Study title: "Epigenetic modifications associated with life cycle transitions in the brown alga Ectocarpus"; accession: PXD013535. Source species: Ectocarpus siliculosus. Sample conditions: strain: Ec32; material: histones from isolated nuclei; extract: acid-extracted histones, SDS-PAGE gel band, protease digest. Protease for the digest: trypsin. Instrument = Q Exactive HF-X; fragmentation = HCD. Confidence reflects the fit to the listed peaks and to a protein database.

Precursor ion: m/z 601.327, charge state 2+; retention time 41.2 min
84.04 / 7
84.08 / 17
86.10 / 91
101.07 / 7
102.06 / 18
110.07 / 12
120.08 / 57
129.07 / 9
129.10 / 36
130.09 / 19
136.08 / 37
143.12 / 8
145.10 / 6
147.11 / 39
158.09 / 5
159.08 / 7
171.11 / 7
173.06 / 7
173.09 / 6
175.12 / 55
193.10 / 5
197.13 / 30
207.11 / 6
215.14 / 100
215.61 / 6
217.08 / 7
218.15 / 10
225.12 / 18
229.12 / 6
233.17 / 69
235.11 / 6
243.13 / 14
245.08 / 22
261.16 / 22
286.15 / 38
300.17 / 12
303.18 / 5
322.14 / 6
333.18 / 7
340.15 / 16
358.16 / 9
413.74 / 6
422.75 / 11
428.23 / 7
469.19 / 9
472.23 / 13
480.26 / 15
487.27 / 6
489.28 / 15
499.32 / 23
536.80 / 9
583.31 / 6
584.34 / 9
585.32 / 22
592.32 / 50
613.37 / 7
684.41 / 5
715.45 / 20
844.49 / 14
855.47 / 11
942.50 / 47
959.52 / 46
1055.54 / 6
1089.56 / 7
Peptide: EIDELIRGEK (confidence 99%)
Elemental formula: C51H88N14O19; Theoretical neutral mass: 1200.6350 Da; Share of listed intensity explained: 51%; Backbone bonds with an ion: 7 of 9; Order not fixed by the main ion series: G8-E9
Fragment matches: 215.14 = a2 | 86.10 = L/I immonium | 592.32 = precursor-H2O++ | 959.52 = y8 | 147.11 = y1 | 129.10 = y1-H2O | 245.08 = int(DE) | 715.45 = y6 | 130.09 = y1-NH3 | 225.12 = b2-H2O | 102.06 = a1 | 84.08 = K-NH3 immonium | 340.15 = b3-H2O | 480.26 = y8++ | 489.28 = y4 | 243.13 = b2 | 844.49 = y7 | 422.75 = y7++ | 536.80 = y9++ | 469.19 = b4-H2O | 358.16 = b3 | 84.04 = E-H2O immonium | 217.08 = int(DE-CO) | 333.18 = y3 | 1055.54 = b9 | 413.74 = y7-H2O++ | 229.12 = int(ID)
Likely co-fragmented peptide: IFSGNANPALAK (2+, m/z 601.83): 218.15 = y2 | 261.16 = b2 | 499.32 = y5 | 613.37 = y6 | 684.41 = y7 | 855.47 = y9 | 942.50 = y10